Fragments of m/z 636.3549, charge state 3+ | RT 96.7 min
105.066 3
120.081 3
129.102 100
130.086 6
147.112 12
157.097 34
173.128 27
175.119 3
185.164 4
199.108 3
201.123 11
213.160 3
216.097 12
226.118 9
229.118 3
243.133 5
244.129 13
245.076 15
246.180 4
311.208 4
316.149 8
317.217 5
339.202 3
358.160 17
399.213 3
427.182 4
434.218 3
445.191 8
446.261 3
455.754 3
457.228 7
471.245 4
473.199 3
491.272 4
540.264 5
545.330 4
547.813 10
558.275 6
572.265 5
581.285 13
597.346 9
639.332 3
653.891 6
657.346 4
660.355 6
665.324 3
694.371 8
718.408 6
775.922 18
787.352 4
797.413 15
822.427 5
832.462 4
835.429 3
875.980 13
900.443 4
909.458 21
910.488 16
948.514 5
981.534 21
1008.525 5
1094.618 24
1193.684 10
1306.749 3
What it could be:
1) GVSLDELVLALHDVEAVK, probability 99%
Modifications: none; Chemical formula: C85H143N21O28; Calculated mass: 1906.0411 Da; Bonds covered: 16 of 17; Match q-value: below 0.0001; Source protein: Uridine 5'-monophosphate synthase (AXG93_977s1020, A0A176WBH2); Location: 2-19; Protein's organism: Marchantia polymorpha; Precursor neutral mass: 1906.043 Da; Stretches of unproven order: G1-V2
Fragment matches: a2 = 129.102 | b2 = 157.097 | internal SL-CO = 173.128 | y10 = 1094.618 | y9 = 981.534 | y14²⁺ = 775.922 | internal LDE = 358.160 | y7 = 797.413 | internal DE = 245.076 | y16²⁺ = 875.980 | b3 = 244.129 | y1 = 147.112 | internal SL = 201.123 | y10²⁺ = 547.813 | y11 = 1193.684 | b3-H2O = 226.118 | y11²⁺ = 597.346 | internal SLDE = 445.191 | internal SLD = 316.149 | internal DELV = 457.228 | y6 = 660.355 | y13²⁺ = 718.408 | y12²⁺ = 653.891 | y1-NH3 = 130.086 | y3 = 317.217 | b16-H2O²⁺ = 822.427 | internal EL = 243.133 | y2 = 246.180 | y15²⁺ = 832.462 | internal LDEL = 471.245 | y5 = 545.330 | y9²⁺ = 491.272 | internal LV-CO = 185.164 | internal LV = 213.160 | b4-H2O = 339.202 | y7²⁺ = 399.213 | y8²⁺ = 455.754 | y4 = 446.261 | internal LD = 229.118

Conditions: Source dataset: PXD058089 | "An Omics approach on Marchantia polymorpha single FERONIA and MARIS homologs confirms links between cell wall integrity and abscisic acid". Sample source (organism): Marchantia polymorpha. Conditions of this sample: run type: fraction series; material: thallus with rhizoids; pooled conditions: Tak-1, Tak-2, Mpfer-1, Mpmri-1; extract: strong cation exchange fractionation; fraction: SCX fraction 8. The proteins were cleaved with trypsin. Spectra were acquired by HCD fragmentation; the instrument was Q Exactive Plus.